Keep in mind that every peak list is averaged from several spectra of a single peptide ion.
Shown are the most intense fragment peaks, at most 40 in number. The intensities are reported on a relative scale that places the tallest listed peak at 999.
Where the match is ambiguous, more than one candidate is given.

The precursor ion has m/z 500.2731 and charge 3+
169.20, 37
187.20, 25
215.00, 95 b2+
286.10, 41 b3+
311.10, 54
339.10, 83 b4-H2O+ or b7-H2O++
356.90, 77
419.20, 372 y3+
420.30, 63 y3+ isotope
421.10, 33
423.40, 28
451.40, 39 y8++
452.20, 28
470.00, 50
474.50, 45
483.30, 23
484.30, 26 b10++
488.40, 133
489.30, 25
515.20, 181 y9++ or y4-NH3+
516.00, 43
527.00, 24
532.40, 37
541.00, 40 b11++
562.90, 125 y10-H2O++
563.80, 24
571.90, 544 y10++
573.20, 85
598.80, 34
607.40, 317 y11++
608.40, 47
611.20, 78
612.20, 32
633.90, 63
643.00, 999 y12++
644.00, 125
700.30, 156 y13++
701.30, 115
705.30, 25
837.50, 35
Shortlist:
- VDAAIKPGNTLPM[Oxidation]R - 0.99
Share of listed intensity explained: 70%
Backbone bonds with an ion: 7 of 13
Protein: Large ribosomal subunit protein uL2 (rplB, P60422)
Organism: Escherichia coli
Residues whose order the peaks leave open: I5-K6, P7-T10, P12-R14

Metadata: The sample was sourced from Escherichia coli. Peptides were fragmented with CID. Low-resolution MS/MS; allow 0.5 m/z on fragment masses.